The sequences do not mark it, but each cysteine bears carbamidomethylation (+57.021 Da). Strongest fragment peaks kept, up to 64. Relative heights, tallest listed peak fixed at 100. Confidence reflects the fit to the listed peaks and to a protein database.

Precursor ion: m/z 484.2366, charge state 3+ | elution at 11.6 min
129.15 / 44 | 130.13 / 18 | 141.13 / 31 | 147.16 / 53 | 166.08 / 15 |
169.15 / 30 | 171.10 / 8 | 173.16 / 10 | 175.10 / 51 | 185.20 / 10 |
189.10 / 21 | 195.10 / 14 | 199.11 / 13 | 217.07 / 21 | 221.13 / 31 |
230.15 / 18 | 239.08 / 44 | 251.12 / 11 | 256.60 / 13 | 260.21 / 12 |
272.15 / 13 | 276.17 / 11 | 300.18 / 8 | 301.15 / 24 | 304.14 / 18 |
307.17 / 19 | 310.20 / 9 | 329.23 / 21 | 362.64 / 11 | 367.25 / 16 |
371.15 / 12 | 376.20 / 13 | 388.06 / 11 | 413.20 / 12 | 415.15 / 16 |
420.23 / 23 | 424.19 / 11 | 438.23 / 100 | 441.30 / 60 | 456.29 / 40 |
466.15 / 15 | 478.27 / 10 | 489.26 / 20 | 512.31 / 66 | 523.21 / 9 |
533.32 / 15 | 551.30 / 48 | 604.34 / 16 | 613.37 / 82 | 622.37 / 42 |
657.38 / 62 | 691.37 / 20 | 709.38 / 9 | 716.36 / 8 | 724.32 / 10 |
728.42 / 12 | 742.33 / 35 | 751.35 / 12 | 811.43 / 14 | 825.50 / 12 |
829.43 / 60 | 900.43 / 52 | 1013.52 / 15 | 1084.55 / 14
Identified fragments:
y1+ 175.10
b2-H2O+ or y3++ 221.13
b2+ 239.08
b5++ 276.17
y8+++ 301.15
y2+ 304.14
y5++ 307.17
b3+ 367.25
y7++ 415.15
y3-NH3+ 424.19
b4+ 438.23
y3+ 441.30
precursor-H2O+++ 478.27
y4+ 512.31
b5-H2O+ 533.32
b5+ 551.30
b6-H2O+ 604.34
y5+ 613.37
b6+ 622.37
y12++ 657.38
b7-H2O+ 691.37
b7+ 709.38
y6-H2O+ 724.32
y6+ 742.33
y7-H2O+ 811.43
y7+ 829.43
y8+ 900.43
y9+ 1013.52
y10+ 1084.55
Candidate: HTQALASETAHER (confidence 99%)
Modifications: none | Chemical formula: C59H95N21O22 | Theoretical neutral mass: 1449.6961 Da | Explained intensity: 62% | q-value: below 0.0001 | Precursor neutral mass: 1449.688 Da | Order not fixed by the main ion series: none

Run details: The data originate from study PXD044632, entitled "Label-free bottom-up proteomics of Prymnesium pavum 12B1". Source organism: Prymnesium parvum. Sample details: strain: 12B1; material: lyophilized cell pellet; extract: tryptic peptides (urea/SDS lysate). Protease for the digest: trypsin. Instrument: Orbitrap Fusion (fragmentation by HCD). MS2 resolution: low (0.5 m/z tolerance).